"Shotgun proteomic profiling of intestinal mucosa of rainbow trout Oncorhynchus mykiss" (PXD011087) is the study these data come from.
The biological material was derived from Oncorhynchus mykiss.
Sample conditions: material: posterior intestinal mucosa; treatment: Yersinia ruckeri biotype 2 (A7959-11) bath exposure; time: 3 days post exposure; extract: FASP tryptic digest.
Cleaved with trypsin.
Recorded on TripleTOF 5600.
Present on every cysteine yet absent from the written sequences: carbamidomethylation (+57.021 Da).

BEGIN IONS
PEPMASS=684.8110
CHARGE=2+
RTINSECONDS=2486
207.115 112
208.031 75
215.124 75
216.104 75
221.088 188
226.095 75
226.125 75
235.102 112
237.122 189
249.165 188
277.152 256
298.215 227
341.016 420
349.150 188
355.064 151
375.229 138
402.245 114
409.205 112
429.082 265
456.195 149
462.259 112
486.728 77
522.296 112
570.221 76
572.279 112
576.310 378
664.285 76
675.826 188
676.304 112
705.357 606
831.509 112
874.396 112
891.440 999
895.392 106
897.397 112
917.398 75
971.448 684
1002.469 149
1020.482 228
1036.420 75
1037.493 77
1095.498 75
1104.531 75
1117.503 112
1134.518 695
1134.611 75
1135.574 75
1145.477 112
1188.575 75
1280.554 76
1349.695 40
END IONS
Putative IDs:
1. YANEWENSVTR [high]
Mods: none
Molecular formula: C59H85N17O21
Calculated monoisotopic mass: 1367.6106 Da
Mass error: -2.3 ppm
Bond coverage: 7 of 10
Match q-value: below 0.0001
Neutral mass: 1367.607 Da
Order taken from the database: Y1-A2, V9-R11
Interpreted peaks:
- a2, 207.115
- b3, 349.150
- y3, 375.229
- y4, 462.259
- y5, 576.310
- b5, 664.285
- p-NH3++, 676.304
- y6, 705.357
- y7-NH3, 874.396
- y7, 891.440
- y8-H2O, 1002.469
- y8, 1020.482
- y9-NH3, 1117.503
- y9, 1134.518